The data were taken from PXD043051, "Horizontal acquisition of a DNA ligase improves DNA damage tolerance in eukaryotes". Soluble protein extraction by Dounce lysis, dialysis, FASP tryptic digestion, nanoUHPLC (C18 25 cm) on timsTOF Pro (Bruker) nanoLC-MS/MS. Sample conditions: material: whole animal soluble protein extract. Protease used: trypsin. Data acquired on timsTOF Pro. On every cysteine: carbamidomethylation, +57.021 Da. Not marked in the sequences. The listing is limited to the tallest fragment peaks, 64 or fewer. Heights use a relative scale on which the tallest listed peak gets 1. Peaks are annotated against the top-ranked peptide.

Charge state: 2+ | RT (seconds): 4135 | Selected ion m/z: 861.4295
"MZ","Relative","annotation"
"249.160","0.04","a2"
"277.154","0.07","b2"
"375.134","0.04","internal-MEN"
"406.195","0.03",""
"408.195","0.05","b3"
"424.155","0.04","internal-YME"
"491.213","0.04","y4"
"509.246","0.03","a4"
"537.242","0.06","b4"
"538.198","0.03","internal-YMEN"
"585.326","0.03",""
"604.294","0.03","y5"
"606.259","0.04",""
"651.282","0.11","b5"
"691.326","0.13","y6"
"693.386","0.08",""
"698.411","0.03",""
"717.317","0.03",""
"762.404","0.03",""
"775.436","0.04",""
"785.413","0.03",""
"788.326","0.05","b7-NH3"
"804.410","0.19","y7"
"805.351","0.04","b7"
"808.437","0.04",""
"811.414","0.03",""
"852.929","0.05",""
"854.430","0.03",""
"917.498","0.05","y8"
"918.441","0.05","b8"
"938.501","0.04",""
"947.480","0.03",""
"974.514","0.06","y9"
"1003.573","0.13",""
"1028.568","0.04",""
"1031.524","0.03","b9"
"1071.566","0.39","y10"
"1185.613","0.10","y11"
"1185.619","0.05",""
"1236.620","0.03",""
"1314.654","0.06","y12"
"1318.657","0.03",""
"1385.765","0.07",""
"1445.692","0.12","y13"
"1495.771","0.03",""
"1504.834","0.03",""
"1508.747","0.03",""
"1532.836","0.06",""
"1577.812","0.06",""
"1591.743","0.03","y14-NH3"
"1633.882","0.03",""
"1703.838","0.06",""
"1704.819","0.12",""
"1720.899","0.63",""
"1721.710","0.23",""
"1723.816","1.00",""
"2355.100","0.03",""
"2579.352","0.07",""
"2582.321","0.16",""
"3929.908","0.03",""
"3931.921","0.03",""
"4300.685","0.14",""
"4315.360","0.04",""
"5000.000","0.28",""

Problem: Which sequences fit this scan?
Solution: LYMENPGILSLDDNK
ID confidence: 99%
Other possibilities: none in contention